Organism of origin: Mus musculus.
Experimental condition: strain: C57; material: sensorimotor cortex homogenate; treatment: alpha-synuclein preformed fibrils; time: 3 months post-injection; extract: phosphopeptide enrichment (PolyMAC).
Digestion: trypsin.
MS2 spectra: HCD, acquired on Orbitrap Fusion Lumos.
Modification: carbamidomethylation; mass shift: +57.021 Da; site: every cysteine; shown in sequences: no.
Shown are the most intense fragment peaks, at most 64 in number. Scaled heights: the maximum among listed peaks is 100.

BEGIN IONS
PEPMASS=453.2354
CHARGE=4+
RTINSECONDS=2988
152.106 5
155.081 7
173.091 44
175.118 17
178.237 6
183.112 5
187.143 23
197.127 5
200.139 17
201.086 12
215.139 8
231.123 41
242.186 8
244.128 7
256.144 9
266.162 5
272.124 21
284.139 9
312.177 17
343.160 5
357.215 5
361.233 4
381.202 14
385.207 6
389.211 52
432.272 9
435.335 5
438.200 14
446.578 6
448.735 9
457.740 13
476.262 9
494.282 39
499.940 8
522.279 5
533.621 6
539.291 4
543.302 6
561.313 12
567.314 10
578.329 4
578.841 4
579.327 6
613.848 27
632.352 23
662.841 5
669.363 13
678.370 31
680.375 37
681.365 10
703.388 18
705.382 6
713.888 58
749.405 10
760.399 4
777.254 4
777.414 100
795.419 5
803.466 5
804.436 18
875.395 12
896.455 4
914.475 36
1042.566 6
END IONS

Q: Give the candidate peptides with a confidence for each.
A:
1) ITAAEALKHPWIS(+79.97)HR, 99%

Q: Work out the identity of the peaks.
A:
- 175.12: y1
- 312.18: y2
- 875.40: y6
- 438.20: y6^2
- 662.84: y10^2
- 215.14: b2
- 357.22: b4
- 381.20: y3-H3PO4
- 494.28: y4-H3PO4
- 680.38: y5-H3PO4
- 777.41: y6-H3PO4
- 389.21: y6-H3PO4^2
- 914.48: y7-H3PO4
- 457.74: y7-H3PO4^2
- 1042.57: y8-H3PO4
- 578.33: y9-H3PO4^2
- 613.85: y10-H3PO4^2
- 678.37: y11-H3PO4^2
- 713.89: y12-H3PO4^2
- 749.41: y13-H3PO4^2
- 197.13: b2-H2O
- 539.29: b6-H2O
- 187.14: a2
- 448.74: prec-H2O^4
- 155.08: int TA-H2O
- 173.09: int TA
- 201.09: int AE
- 242.19: int LK
- 244.13: int TAA
- 256.14: int PW-CO
- 266.16: int KH
- 272.12: int AAE
- 284.14: int PW
- 343.16: int AAEA
- 385.21: int AEAL